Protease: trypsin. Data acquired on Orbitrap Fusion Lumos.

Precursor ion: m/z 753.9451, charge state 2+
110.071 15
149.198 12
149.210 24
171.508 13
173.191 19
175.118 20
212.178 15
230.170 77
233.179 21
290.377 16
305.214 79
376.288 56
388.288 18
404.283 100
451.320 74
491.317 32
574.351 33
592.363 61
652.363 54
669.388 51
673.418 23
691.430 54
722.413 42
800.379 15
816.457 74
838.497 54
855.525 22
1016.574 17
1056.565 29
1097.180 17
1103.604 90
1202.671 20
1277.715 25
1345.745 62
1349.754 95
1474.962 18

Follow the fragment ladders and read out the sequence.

Precursor: m/z 753.9451; charge: 2+; neutral mass: 1505.876 Da.

y series, reading in from the C-terminus, initial value water plus a proton (19.018):
y1 451.320: +432.302 = K(+304.21)
y ion 669.388: +218.068 = a gap that could be A + M(+15.99), or M + S
y ion 816.457: +147.069 = F
y ion 1016.574: +200.117 = a gap that could be L/I + S, or T + V
y ion 1103.604: +87.030 = S
Delta (MH+ - last y): 403.28 = V with the terminal +304.21

Here is the b series, read from the N-terminus and starting from a proton (1.007):
b1 404.283: +403.276 = V with the terminal +304.21
b2 491.317: +87.034 = S
b3 592.363: +101.046 = T
b4 691.430: +99.067 = V
b5 838.497: +147.067 = F
b ion 1056.565: +218.068 = a gap that could be A + M(+15.99), or M + S
Beyond the last b ion, up to the whole peptide (MH+, less water): 432.31 = K(+304.21)

The steps fix (tmtpro)-VSTVF[218.068]K(tmtpro), where a mass stands for residues that they leave open.

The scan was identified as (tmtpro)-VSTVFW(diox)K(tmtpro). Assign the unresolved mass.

218.068 Da is W(diox), whose residues add up to 218.069.
The whole peptide comes to 1505.874 Da, against 1505.876 measured.

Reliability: 90%
Identified fragments:
whole tag: 305.214
a1: 376.288
b1: 404.283
y1: 451.320
b2: 491.317
b3-H2O: 574.351
b3: 592.363
y2-NH3: 652.363
y2: 669.388
b4-H2O: 673.418
b4: 691.430
y3: 816.457
b5: 838.497
y5: 1016.574
b6: 1056.565
y6: 1103.604